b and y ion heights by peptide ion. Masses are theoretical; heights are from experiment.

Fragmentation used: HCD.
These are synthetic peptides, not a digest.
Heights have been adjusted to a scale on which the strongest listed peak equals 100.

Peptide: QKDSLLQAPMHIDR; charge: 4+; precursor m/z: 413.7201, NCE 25
175.119 22 = y1+
256.799 9 = y6+++
257.161 2 = b2+
270.648 18 = y4++
280.478 1 = y7+++
286.656 5 = b5++
290.146 8 = y2+
323.164 2 = y8+++
336.168 9 = y5++
343.198 6 = b6++
360.859 10 = y9+++
384.695 100 = y6++
403.230 21 = y3+
407.227 1 = b7++
420.213 85 = y7++
459.220 5 = b4+
540.289 31 = y4+
540.785 26 = y9++
572.304 28 = b5+
597.327 2 = y10++
640.843 1 = y11++
671.329 15 = y5+
685.388 4 = b6+
768.382 67 = y6+
813.446 1 = b7+
839.419 13 = y7+
967.478 2 = y8+

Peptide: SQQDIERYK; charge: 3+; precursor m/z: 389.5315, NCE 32
147.113 50 = y1+
216.098 32 = b2+
233.642 6 = y3++
298.164 7 = y4++
310.176 15 = y2+
354.706 45 = y5++
412.219 21 = y6++
466.277 37 = y3+
476.248 4 = y7++
595.320 100 = y4+
708.404 38 = y5+
823.431 35 = y6+

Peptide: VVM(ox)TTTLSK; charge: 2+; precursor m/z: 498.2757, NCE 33
147.113 13 = y1+
199.144 53 = b2+
234.145 32 = y2+
275.166 1 = y5++
346.180 11 = b3+
347.229 17 = y3+
399.207 11 = y7++
447.227 1 = b4+
448.277 22 = y4+
448.742 20 = y8++
549.324 28 = y5+
650.372 76 = y6+
762.407 2 = b7+
797.407 100 = y7+
896.476 14 = y8+

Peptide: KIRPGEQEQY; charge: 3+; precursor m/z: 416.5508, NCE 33
182.081 100 = y1+
276.684 5 = b5++
341.206 23 = b6++
398.287 30 = b3+
405.235 61 = b7++
469.756 54 = b8++
533.786 8 = b9++
552.362 6 = b5+
681.404 43 = b6+
809.463 33 = b7+
938.505 30 = b8+

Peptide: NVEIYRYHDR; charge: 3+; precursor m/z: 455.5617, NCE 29
175.119 34 = y1+
214.119 7 = b2+
290.146 2 = y2+
343.161 1 = b3+
373.688 3 = y5++
427.205 3 = y3+
455.220 21 = y6++
511.762 42 = y7++
576.283 100 = y8++
590.268 4 = y4+
625.817 13 = y9++

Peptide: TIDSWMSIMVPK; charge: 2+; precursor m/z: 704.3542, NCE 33
147.113 42 = y1+
215.139 73 = b2+
244.166 100 = y2+
330.166 23 = b3+
343.234 17 = y3+
417.198 12 = b4+
474.274 17 = y4+
674.391 16 = y6+
805.431 34 = y7+
1193.569 42 = y10+

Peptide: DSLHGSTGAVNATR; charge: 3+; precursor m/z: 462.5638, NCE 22
175.119 2 = y1+
203.066 1 = b2+
231.127 8 = y4++
276.167 9 = y2+
280.661 16 = y5++
316.180 1 = y6++
344.690 1 = y7++
347.204 21 = y3+
349.659 1 = b7++
378.170 5 = b8++
395.214 1 = y8++
413.688 19 = b9++
453.209 2 = b4+
461.247 100 = y4+
463.222 10 = b10++
510.231 1 = b5+
520.244 3 = b11++
535.771 1 = y11++
555.762 2 = b12++
560.315 22 = y5+
592.313 1 = y12++
597.263 2 = b6+
631.352 3 = y6+
688.374 3 = y7+
698.310 3 = b7+
755.332 16 = b8+
789.421 1 = y8+
826.369 78 = b9+
925.437 11 = b10+

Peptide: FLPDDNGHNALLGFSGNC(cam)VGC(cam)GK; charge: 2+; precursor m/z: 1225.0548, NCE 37
147.113 7 = y1+
204.134 33 = y2+
261.160 7 = b2+
364.165 39 = y3+
421.186 100 = y4+
520.255 33 = y5+
680.285 25 = y6+
794.328 12 = y7+
851.350 19 = y8+
874.404 1 = y17++
896.390 7 = b8+
938.382 20 = y9+
965.431 2 = b18++
1010.433 8 = b9+
1081.470 13 = b10+
1085.450 7 = y10+
1142.472 29 = y11+
1194.554 7 = b11+
1255.556 12 = y12+
1307.638 3 = b12+
1364.659 1 = b13+
1368.640 7 = y13+
1439.677 4 = y14+
1511.728 1 = b14+
1553.720 4 = y15+

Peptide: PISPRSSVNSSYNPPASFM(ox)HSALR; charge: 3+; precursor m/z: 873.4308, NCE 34
175.119 27 = y1+
211.144 22 = b2+
298.176 17 = b3+
446.272 14 = y4+
469.756 17 = b9++
482.737 8 = y8++
513.272 15 = b10++
556.788 12 = b11++
566.782 32 = y10++
615.308 100 = y11++
695.341 12 = b13++
730.366 11 = y6+
797.378 9 = y14++
824.462 8 = b8+
877.435 10 = y7+
938.505 20 = b9+
964.467 11 = y8+
1035.504 12 = y9+
1112.569 42 = b11+
1132.557 54 = y10+
1229.609 43 = y11+
1275.633 31 = b12+
1389.676 81 = b13+

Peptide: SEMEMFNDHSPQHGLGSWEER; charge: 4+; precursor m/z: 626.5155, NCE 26
175.119 3 = y1+
217.082 32 = b2+
304.162 3 = y2+
348.122 1 = b3+
477.165 1 = b4+
535.754 3 = y9++
632.619 8 = y16+++
648.310 3 = y11++
676.299 18 = y17+++
691.826 3 = y12++
706.315 3 = y5+
719.313 24 = y18+++
760.355 4 = y13++
762.993 75 = y19+++
763.337 100 = y6+
874.890 5 = y15++
876.421 3 = y7+
933.442 7 = y8+
948.425 4 = y16++
1013.945 4 = y17++

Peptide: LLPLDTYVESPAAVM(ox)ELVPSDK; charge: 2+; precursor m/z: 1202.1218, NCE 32
147.113 2 = y1+
227.175 5 = b2+
262.140 6 = y2+
324.228 5 = b3+
349.172 6 = y3+
437.312 1 = b4+
446.225 100 = y4+
545.293 13 = y5+
552.339 1 = b5+
588.302 3 = y11++
653.387 2 = b6+
658.377 4 = y6+
787.420 4 = y7+
816.450 3 = b7+
926.456 1 = y17++
934.455 5 = y8+
1033.523 3 = y9+
1089.038 1 = y20++
1104.561 2 = y10+
1131.593 1 = b10+
1145.580 1 = y21++
1175.598 1 = y11+
1272.650 14 = y12+
1299.683 1 = b12+
1359.682 9 = y13+
1370.720 1 = b13+
1488.725 9 = y14+
1587.793 5 = y15+
1750.857 1 = y16+
1851.904 1 = y17+
1966.931 1 = y18+

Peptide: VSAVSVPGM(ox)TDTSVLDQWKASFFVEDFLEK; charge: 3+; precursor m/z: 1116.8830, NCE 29
147.113 3 = y1+
187.108 15 = b2+
258.145 52 = b3+
276.155 6 = y2+
357.213 31 = b4+
389.239 6 = y3+
444.245 45 = b5+
536.308 30 = y4+
543.314 25 = b6+
651.335 13 = y5+
780.377 17 = y6+
879.446 11 = y7+
1026.514 12 = y8+
1094.552 4 = y18++
1145.076 6 = y19++
1173.583 7 = y9+
1202.589 3 = y20++
1253.113 7 = y21++
1260.615 10 = y10+
1331.652 22 = y11+
1349.657 3 = b25++
1403.668 100 = y24++
1459.747 9 = y12+
1460.730 11 = b15+
1496.718 10 = y26++
1645.826 5 = y13+
1773.885 4 = y14+
1889.895 4 = b18+